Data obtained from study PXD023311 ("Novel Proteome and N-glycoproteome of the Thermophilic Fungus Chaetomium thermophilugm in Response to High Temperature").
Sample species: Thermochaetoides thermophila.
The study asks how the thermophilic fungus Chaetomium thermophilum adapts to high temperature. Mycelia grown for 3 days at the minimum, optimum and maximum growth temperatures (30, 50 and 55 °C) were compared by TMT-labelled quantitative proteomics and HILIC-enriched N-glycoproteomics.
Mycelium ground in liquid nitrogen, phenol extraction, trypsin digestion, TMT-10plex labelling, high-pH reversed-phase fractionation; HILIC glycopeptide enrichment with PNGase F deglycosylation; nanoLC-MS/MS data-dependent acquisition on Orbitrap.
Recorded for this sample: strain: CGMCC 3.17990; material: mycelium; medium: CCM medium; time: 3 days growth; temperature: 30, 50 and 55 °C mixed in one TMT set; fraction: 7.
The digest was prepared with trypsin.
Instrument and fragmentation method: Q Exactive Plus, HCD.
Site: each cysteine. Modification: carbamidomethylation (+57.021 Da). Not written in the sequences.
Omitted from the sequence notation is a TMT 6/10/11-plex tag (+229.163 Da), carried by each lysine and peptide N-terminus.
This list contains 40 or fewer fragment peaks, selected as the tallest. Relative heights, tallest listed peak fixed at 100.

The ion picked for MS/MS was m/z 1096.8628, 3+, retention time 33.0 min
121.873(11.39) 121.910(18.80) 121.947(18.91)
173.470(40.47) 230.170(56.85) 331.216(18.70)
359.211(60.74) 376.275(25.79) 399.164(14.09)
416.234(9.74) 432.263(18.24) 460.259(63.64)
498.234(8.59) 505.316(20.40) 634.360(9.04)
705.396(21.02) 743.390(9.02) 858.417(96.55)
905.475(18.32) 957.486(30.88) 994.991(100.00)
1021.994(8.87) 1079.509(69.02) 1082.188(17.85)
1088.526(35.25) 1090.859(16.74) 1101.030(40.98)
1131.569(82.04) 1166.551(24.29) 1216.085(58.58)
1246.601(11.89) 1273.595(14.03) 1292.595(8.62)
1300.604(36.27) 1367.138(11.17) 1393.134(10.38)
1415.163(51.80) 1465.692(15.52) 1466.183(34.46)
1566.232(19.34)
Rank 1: ETPWDVMPDLYFYRDPEAEAEEK
Certainty: firm, 99%
Theoretical neutral mass: 3287.5738 Da | Explained intensity: 87% | Backbone bonds with an ion: 14 of 22 | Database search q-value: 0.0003 | From protein: Small ribosomal subunit protein uS2 (RPS0, G0RYF9) | Organism: Chaetomium thermophilum | Measured neutral mass: 3287.567 Da | Residues the ladder does not order: P3-W4, P8-D9, L10-R14, P16-E17, A18-E19
Fragment annotation:
whole tag: 230.17
a1: 331.22
b1: 359.21
y1: 376.28
PWD internal: 399.16
a2: 432.26
b2: 460.26
PWDV internal: 498.23
y2: 505.32
y3: 634.36
y4: 705.40
b4: 743.39
b5: 858.42
y6: 905.48
b6: 957.49
y14(2+): 994.99
b14(2+): 1021.99
b15(2+): 1079.51
b7: 1088.53
p-H2O(3+): 1090.86
y16(2+): 1101.03
y8: 1131.57
y17(2+): 1166.55
y18(2+): 1216.09
y9: 1246.60
y19(2+): 1273.60
b19(2+): 1292.60
b9: 1300.60
y21(2+): 1415.16
y22(2+): 1465.69
y22(2+) M+1: 1466.18